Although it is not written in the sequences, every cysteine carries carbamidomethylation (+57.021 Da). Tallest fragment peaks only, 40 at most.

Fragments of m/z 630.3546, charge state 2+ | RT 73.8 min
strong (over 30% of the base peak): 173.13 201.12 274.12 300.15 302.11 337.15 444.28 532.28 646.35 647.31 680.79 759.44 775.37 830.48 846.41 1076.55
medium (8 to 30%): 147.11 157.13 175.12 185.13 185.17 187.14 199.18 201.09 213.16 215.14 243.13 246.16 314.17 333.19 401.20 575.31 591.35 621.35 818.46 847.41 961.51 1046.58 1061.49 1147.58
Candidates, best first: {"QAEQLVFPLSK": "45%", "IEASLRERER isolated at M+1": "10%"}
Fragment annotation, taking the likeliest candidate: {"y1": 147.11, "y4": 444.28, "y5": 591.35, "parent-H2O++": 621.35}

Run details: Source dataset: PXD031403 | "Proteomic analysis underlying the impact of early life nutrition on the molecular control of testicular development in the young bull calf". The origin of the sample is Bos taurus. Conditions of this sample: material: testes parenchyma. Protein cleavage by trypsin. Acquisition: HCD on Q Exactive.